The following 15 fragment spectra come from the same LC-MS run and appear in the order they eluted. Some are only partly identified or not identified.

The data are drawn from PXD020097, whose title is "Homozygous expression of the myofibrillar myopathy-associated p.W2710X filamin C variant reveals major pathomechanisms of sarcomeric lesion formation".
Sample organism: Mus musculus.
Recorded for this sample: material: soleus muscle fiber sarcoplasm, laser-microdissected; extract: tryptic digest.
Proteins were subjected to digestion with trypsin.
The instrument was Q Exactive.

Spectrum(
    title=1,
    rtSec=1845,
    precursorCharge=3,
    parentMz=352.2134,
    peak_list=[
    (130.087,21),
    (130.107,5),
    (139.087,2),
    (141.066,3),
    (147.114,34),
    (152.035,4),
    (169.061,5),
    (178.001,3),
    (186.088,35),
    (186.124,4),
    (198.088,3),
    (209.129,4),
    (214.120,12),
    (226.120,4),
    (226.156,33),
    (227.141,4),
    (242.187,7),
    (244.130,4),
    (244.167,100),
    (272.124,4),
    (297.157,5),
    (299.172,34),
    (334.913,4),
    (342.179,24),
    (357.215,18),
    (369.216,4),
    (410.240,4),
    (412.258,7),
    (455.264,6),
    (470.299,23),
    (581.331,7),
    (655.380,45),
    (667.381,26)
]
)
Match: [+57.0215]-VGQLLKDPK (prob. 75%)
Fragment ions: 130.087 is y1-NH3; 147.114 is y1; 186.088 is internal GQ; 186.124 is a2; 214.120 is b2; 226.156 is y2-H2O; 227.141 is y2-NH3; 242.187 is internal LK; 244.130 is internal KD; 244.167 is y2; 299.172 is internal GQL; 342.179 is b3; 357.215 is internal LKD; 412.258 is y7-H2O^2; 455.264 is b4; 470.299 is internal LLKD

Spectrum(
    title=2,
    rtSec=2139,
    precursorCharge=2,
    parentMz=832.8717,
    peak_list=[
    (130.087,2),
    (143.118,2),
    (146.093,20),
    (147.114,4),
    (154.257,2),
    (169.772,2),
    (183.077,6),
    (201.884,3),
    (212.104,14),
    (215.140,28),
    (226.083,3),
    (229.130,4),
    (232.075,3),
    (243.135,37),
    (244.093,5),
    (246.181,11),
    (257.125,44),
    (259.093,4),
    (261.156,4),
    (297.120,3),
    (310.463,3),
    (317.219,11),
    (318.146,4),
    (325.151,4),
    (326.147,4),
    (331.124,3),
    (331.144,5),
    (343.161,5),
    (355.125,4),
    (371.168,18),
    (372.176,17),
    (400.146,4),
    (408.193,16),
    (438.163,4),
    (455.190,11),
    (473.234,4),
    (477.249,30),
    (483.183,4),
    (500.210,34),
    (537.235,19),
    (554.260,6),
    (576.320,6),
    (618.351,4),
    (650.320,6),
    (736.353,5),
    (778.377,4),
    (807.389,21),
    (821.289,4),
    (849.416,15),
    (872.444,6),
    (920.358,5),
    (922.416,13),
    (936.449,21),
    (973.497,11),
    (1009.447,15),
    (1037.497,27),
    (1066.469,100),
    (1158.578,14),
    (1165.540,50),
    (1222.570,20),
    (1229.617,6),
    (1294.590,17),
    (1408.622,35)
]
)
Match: [+57.0215]-AQNEVGSDAC[+57.0215]VC[+57.0215]AVK (prob. 60%)
Fragment ions: 130.087 is y1-NH3; 147.114 is y1; 226.083 is internal NE-H2O; 229.130 is a2; 232.075 is internal AC[+57.0215]; 244.093 is internal NE; 246.181 is y2; 257.125 is b2; 317.219 is y3; 325.151 is internal NEV-H2O; 331.124 is internal GSDA; 331.144 is internal AC[+57.0215]V; 343.161 is internal NEV; 371.168 is b3; 477.249 is y4; 483.183 is b4-NH3; 500.210 is b4; 576.320 is y5; 736.353 is y6; 807.389 is y7; 922.416 is y8; 1009.447 is y9; 1066.469 is y10; 1165.540 is y11; 1294.590 is y12; 1408.622 is y13

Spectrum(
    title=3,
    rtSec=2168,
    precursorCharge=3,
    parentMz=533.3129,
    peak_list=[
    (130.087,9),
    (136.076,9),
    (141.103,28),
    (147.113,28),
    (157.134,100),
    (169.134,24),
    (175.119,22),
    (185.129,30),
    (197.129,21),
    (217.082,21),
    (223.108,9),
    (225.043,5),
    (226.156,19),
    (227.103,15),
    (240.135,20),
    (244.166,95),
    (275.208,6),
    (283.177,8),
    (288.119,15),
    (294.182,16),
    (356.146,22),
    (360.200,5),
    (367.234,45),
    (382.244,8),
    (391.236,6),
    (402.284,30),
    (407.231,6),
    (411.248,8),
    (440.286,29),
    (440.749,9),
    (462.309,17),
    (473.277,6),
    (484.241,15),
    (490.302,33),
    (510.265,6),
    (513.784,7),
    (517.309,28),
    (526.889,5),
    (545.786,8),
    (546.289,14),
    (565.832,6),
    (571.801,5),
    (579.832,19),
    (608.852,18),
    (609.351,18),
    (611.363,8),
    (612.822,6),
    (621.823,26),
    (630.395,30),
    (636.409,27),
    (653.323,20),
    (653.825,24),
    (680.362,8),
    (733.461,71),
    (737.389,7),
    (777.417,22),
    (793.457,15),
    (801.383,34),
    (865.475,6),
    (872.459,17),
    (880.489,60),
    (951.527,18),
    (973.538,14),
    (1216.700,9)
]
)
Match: [+57.0215]-KPVPEEKPPVPVPK (prob. 40%) or K[+57.0215]PVPEEKPPVPVPK (prob. 25%)
Fragment ions, taking the likeliest candidate: 130.087 is y1-NH3; 147.113 is y1; 226.156 is y2-H2O; 244.166 is y2; 283.177 is b2; 294.182 is internal PVP; 356.146 is internal PEE; 367.234 is y7^2; 382.244 is b3; 391.236 is internal PPVP; 440.286 is y4; 484.241 is internal PEEK; 490.302 is internal PPVPV; 579.832 is b10^2; 608.852 is y11^2; 609.351 is y11^2 M+1; 636.409 is y6; 680.362 is internal PVPEEK; 733.461 is y7; 737.389 is b6; 865.475 is b7; 1216.700 is y11

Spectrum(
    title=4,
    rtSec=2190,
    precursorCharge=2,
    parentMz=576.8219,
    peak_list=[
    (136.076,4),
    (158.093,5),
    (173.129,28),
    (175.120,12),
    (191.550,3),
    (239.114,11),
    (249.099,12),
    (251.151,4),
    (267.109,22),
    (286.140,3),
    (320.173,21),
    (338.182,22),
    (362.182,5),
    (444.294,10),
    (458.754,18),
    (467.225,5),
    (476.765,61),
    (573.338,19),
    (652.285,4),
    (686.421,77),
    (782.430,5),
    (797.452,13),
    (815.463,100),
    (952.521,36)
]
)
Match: SIHELEK[+27.9949]IR (prob. 90%)
Modified residues: formylation on K7 | Monoisotopic mass: 1151.6299 Da
Fragment ions: 158.093 is y1-NH3; 173.129 is a2; 175.120 is y1; 239.114 is internal HE-CO; 249.099 is internal HE-H2O; 251.151 is internal IH; 267.109 is internal HE; 286.140 is internal EK[+27.9949]; 320.173 is b3-H2O; 338.182 is b3; 444.294 is y3; 467.225 is b4; 476.765 is y7^2; 573.338 is y4; 686.421 is y5; 797.452 is y6-H2O; 815.463 is y6; 952.521 is y7

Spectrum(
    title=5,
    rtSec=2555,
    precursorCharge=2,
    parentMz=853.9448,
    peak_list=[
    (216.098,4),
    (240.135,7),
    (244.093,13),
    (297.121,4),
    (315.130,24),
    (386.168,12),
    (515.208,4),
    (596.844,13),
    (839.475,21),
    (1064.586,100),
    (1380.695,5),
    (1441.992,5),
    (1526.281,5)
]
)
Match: [+57.0215]-DAAAEKPGAPGSPLNVR (prob. 40%)
Fragment ions: 216.098 is a2; 244.093 is b2; 297.121 is b3-H2O; 315.130 is b3; 386.168 is b4; 515.208 is b5; 596.844 is y12^2; 839.475 is y8; 1064.586 is y11

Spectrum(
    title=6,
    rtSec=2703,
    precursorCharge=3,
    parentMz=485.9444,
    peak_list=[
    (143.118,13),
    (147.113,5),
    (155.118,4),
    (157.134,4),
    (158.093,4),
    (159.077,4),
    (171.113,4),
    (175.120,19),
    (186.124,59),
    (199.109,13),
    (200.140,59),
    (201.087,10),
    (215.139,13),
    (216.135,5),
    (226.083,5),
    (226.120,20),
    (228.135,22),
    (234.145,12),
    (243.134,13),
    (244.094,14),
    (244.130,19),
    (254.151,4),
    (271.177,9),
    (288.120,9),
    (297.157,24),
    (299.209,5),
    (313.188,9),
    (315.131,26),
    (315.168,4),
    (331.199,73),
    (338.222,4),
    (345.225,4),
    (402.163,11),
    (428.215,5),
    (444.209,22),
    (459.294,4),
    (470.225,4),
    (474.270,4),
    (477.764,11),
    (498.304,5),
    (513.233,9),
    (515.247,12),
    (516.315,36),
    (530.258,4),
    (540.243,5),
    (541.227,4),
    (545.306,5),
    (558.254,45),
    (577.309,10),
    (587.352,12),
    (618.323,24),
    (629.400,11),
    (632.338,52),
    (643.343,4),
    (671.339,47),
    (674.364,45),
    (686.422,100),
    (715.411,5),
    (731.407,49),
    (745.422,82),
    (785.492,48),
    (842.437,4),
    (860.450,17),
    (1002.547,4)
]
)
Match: [+57.0215]-VSAENIVGIGKPSK (prob. 75%)
Fragment ions: 143.118 is internal GI-CO; 147.113 is y1; 159.077 is internal SA; 171.113 is internal GI; 186.124 is internal GK; 200.140 is internal NI-CO; 201.087 is internal AE; 216.135 is a2; 226.083 is internal EN-H2O; 226.120 is b2-H2O; 228.135 is internal NI; 234.145 is y2; 244.094 is internal EN; 244.130 is b2; 288.120 is internal SAE; 297.157 is b3-H2O; 299.209 is internal IGK; 313.188 is y3-H2O; 315.131 is internal AEN; 315.168 is b3; 331.199 is y3; 402.163 is internal SAEN; 428.215 is internal AENI; 444.209 is b4; 459.294 is y4; 498.304 is y5-H2O; 516.315 is y5; 530.258 is a5; 540.243 is b5-H2O; 541.227 is b5-NH3; 558.254 is b5; 629.400 is y6; 643.343 is a6; 671.339 is b6; 686.422 is y7; 785.492 is y8

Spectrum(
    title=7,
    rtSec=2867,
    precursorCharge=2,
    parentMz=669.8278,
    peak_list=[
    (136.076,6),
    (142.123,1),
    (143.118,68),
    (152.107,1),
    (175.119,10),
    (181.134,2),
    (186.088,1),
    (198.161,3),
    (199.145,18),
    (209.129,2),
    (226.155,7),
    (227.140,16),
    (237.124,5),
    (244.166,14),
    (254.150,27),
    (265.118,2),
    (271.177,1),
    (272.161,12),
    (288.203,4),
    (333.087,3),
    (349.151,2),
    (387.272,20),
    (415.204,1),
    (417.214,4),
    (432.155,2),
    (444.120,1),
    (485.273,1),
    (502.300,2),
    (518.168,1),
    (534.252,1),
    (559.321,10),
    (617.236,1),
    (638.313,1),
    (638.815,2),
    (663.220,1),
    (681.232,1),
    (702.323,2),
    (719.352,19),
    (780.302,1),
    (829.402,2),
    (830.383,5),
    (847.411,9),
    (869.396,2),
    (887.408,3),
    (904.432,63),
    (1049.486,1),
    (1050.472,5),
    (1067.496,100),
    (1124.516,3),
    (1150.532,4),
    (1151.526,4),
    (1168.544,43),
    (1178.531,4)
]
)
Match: unidentified

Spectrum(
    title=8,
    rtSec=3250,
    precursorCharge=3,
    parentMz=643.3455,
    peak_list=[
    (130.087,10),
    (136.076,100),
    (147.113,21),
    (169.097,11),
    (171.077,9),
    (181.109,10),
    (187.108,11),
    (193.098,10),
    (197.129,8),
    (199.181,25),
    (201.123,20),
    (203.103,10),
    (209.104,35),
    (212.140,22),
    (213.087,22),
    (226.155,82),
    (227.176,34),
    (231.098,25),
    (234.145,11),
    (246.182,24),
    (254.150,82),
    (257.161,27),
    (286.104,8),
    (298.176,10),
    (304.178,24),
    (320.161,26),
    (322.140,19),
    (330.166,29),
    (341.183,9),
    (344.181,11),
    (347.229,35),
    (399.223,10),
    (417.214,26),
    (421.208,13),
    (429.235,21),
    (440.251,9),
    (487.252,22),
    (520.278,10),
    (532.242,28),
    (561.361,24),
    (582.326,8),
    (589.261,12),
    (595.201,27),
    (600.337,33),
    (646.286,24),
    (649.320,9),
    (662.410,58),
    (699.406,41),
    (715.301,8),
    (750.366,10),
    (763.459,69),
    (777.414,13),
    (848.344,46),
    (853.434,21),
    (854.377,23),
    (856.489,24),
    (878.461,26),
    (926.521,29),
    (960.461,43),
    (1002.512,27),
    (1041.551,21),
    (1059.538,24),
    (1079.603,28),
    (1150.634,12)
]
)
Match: [+57.0215]-AKTEIVSTDYTTTLTVK (prob. 60%) or AK[+57.0215]TEIVSTDYTTTLTVK (prob. 10%)
Fragment ions, taking the likeliest candidate: 130.087 is y1-NH3; 136.076 is immonium Y; 147.113 is y1; 246.182 is y2; 257.161 is b2; 341.183 is b3-NH3; 344.181 is internal TEI; 347.229 is y3; 429.235 is internal EIVS; 487.252 is b4; 561.361 is y5; 582.326 is b5-H2O; 600.337 is b5; 662.410 is y6; 699.406 is b6; 763.459 is y7; 926.521 is y8; 1002.512 is b9; 1041.551 is y9

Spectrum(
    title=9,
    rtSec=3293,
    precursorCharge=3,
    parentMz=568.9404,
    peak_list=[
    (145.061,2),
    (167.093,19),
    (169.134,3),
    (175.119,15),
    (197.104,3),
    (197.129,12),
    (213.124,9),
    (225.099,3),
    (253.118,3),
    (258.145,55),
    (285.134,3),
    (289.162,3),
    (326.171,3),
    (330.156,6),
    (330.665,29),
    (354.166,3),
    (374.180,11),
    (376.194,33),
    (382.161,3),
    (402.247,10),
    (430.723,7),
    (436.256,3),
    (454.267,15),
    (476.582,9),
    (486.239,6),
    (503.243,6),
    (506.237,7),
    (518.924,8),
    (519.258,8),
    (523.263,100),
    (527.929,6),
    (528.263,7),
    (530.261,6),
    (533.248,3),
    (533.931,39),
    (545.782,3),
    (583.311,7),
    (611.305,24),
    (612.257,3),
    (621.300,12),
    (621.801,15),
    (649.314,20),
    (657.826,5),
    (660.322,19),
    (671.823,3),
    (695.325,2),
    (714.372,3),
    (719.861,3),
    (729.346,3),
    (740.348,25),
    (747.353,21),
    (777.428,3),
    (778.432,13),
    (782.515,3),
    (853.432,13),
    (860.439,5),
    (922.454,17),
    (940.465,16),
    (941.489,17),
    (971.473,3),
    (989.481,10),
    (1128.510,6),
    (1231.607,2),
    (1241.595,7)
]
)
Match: unknown

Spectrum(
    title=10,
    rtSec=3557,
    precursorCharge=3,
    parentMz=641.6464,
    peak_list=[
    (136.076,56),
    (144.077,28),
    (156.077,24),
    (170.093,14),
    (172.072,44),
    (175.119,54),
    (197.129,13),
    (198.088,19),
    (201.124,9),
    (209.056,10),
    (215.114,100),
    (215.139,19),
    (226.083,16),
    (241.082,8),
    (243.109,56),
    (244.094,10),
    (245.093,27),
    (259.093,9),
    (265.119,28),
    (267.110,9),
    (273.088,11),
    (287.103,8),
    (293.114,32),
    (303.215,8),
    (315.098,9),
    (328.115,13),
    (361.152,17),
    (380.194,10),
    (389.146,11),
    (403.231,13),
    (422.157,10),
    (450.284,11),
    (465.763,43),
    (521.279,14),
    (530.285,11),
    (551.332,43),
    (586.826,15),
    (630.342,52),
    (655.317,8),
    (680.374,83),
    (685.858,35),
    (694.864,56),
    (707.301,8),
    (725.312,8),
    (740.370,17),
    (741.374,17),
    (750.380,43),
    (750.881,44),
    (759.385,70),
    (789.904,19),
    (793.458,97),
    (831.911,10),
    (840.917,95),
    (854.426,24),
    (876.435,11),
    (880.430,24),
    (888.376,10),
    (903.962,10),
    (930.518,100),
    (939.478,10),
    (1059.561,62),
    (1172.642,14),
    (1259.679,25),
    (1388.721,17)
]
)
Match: [+57.0215]-NAYEESLEHLETFKR (prob. 85%)
Modified residues: carbamidomethylation on the N-terminus | Monoisotopic mass: 1921.9170 Da
Fragment ions: 136.076 is immonium Y; 144.077 is a1; 172.072 is b1; 175.119 is y1; 201.124 is internal SL; 215.114 is a2; 226.083 is b2-NH3; 241.082 is internal EE-H2O; 243.109 is b2; 259.093 is internal EE; 265.119 is internal YE-CO; 267.110 is internal EH; 293.114 is internal YE; 303.215 is y2; 380.194 is internal LEH; 389.146 is b3-NH3; 422.157 is internal YEE; 450.284 is y3; 465.763 is y7^2; 521.279 is y8-H2O^2; 530.285 is y8^2; 551.332 is y4; 586.826 is y9^2; 630.342 is y10^2; 680.374 is y5; 685.858 is y11-H2O^2; 694.864 is y11^2; 750.380 is y12-H2O^2; 750.881 is y12-H2O^2 M+1; 759.385 is y12^2; 793.458 is y6; 831.911 is y13-H2O^2; 840.917 is y13^2; 876.435 is y14^2; 930.518 is y7; 1059.561 is y8; 1172.642 is y9; 1259.679 is y10; 1388.721 is y11

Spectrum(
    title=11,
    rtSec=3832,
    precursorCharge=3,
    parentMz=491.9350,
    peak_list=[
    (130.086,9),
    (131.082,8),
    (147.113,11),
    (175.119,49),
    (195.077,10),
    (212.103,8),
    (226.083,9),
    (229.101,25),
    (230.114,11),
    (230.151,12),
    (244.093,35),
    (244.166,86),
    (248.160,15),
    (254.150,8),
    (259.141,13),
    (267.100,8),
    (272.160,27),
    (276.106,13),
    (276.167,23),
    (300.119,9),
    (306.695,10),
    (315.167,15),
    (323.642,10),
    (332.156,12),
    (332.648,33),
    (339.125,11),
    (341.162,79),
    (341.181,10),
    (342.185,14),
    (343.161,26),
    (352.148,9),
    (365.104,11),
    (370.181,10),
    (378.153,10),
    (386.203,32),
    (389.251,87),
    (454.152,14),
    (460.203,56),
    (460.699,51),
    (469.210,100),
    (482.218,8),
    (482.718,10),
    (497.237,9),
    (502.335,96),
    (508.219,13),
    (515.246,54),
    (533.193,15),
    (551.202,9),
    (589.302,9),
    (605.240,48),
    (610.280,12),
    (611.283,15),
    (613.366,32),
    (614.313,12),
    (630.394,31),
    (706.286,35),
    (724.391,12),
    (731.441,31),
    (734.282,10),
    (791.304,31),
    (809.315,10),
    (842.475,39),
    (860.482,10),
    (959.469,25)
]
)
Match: [+57.0215]-TINEVETQILTR (prob. 70%)
Fragment ions: 131.082 is a1; 175.119 is y1; 212.103 is internal TQ-H2O; 226.083 is internal NE-H2O; 230.114 is internal TQ; 244.093 is internal NE; 244.166 is a2; 254.150 is b2-H2O; 259.141 is y2-NH3; 272.160 is b2; 276.167 is y2; 306.695 is y5-H2O^2; 343.161 is internal NEV; 386.203 is b3; 389.251 is y3; 497.237 is b4-H2O; 502.335 is y4; 515.246 is b4; 613.366 is y5-NH3; 614.313 is b5; 630.394 is y5; 731.441 is y6; 842.475 is y7-H2O; 860.482 is y7

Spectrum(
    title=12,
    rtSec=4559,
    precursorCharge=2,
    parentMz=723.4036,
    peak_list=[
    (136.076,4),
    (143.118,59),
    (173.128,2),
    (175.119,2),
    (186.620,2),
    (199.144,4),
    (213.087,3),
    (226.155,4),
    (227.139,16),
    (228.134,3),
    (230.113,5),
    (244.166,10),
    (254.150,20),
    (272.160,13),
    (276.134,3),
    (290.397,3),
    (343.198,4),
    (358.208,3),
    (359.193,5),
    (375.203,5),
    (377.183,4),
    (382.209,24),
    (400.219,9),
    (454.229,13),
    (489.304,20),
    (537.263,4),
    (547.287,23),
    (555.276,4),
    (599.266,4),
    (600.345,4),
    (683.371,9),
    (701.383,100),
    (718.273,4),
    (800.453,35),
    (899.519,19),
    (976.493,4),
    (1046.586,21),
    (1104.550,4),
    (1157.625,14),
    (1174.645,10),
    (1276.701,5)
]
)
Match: [+57.0215]-ITQFVVPDLQTK (prob. 70%)
Fragment ions: 143.118 is a1; 199.144 is internal VV; 213.087 is internal PD; 230.113 is internal TQ; 244.166 is a2; 254.150 is b2-H2O; 272.160 is b2; 276.134 is internal QF; 343.198 is internal LQT; 358.208 is y3-H2O; 359.193 is y3-NH3; 375.203 is internal QFV; 377.183 is internal TQF; 382.209 is b3-H2O; 400.219 is b3; 454.229 is internal PDLQ; 489.304 is y4; 547.287 is b4; 555.276 is internal PDLQT; 683.371 is y6-H2O; 701.383 is y6; 800.453 is y7; 899.519 is y8; 1046.586 is y9; 1157.625 is y10-NH3; 1174.645 is y10

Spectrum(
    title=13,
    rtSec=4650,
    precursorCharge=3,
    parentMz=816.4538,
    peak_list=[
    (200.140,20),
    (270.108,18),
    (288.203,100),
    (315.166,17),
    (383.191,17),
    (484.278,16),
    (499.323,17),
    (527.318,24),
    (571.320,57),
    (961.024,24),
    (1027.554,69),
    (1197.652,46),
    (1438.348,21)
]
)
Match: AKDIVPGDIVEIAVGDK[+57.0215]VPADIR (prob. 25%) or AKDIVPGDIVEIAVGD[+57.0215]KVPADIR (prob. 15%)
Fragment ions, taking the likeliest candidate: 200.140 is b2; 270.108 is internal PGD; 288.203 is y2; 315.166 is b3; 383.191 is internal PGDI; 499.323 is a5; 527.318 is b5; 571.320 is y5; 961.024 is y18^2; 1027.554 is y9; 1197.652 is y11

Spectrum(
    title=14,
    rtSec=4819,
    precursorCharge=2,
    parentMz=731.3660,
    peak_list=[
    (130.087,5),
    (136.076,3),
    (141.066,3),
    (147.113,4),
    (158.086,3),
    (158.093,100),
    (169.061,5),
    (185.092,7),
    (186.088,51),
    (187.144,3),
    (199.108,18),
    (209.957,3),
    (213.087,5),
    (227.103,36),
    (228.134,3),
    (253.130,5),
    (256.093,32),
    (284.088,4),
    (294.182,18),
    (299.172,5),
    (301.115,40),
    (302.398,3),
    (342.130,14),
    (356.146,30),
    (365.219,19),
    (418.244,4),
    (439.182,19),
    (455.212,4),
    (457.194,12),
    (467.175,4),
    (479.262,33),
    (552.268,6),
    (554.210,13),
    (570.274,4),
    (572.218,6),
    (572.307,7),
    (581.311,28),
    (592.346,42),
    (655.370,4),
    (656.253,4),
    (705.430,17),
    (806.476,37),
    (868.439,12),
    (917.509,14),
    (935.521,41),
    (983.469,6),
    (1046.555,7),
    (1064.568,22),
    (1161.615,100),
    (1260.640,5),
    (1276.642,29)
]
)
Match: [+57.0215]-GADPEETILNAFK (prob. 70%)
Fragment ions: 130.087 is y1-NH3; 147.113 is y1; 158.093 is a2; 185.092 is internal DP-CO; 186.088 is b2; 199.108 is internal PE-CO; 213.087 is internal DP; 227.103 is internal PE; 228.134 is internal LN; 294.182 is y2; 299.172 is internal LNA; 301.115 is b3; 342.130 is internal DPE; 356.146 is internal PEE; 365.219 is y3; 457.194 is internal PEET; 479.262 is y4; 570.274 is internal PEETI; 572.307 is y10-H2O^2; 581.311 is y10^2; 592.346 is y5; 656.253 is b6; 705.430 is y6; 806.476 is y7; 917.509 is y8-H2O; 935.521 is y8; 983.469 is b9; 1046.555 is y9-H2O; 1064.568 is y9; 1161.615 is y10; 1276.642 is y11

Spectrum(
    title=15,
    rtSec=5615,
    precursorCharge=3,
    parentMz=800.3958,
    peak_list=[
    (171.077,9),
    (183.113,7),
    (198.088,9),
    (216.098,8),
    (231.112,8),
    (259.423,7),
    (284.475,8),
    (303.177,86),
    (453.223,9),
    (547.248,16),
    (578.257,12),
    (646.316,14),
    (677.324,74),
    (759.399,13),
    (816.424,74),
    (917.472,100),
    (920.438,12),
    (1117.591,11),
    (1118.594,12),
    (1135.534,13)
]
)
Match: [+57.0215]-ASFTNVVETEFTVTGLVEDQR (prob. 75%)
Fragment ions: 198.088 is b2-H2O; 216.098 is b2; 303.177 is y2; 547.248 is y4; 578.257 is b5; 646.316 is y5; 677.324 is b6; 759.399 is y6; 816.424 is y7; 917.472 is y8; 1117.591 is y10; 1118.594 is y10 M+1; 1135.534 is b10